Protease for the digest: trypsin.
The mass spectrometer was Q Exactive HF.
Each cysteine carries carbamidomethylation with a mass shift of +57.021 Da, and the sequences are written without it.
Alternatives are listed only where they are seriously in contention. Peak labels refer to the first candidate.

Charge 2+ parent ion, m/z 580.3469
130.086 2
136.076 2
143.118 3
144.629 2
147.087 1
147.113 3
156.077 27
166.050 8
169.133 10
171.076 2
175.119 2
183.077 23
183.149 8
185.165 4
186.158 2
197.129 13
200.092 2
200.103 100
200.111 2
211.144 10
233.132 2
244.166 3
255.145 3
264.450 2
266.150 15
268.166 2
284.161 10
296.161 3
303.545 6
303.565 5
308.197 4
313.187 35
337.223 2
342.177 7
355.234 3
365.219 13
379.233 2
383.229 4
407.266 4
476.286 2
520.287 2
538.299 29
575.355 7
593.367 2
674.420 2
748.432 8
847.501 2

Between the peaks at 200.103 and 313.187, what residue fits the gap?
Difference 113.084, in line with leucine or isoleucine (L/I) (residue mass 113.084).

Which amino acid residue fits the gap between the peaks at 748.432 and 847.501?
The residue mass of valine (V) is 99.068, which matches the gap of 99.069.

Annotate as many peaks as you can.
b2 200.103
b3 313.187
y5 538.299
y1 156.077
b2-NH3 183.077
internal-PVS-H2O 266.150
internal-VP 197.129
internal-PL 211.144
internal-PVS 284.161
internal-VP-CO 169.133
y7 748.432
internal-PL-CO 183.149
y3 342.177
internal-PLP 308.197
internal-VPLP 407.266
internal-PVSV 383.229
y2 255.145
b3-NH3 296.161
y8 847.501
y5-H2O 520.287
internal-PLPVSV 593.367

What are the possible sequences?
AQLVPLPVSVH
P(correct): 0.99

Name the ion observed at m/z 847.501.
m/z 847.501 is due to y8, that is, the last 8 residues (VPLPVSVH), charge 1+.

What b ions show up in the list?
b2 and b3.

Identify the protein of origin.
Alpha-2-HS-glycoprotein (AHSG, A0A5F5Q0V8), residues 187 to 197.

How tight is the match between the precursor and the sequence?
m/z calculated: 580.3453. Resulting error: +2.7 ppm.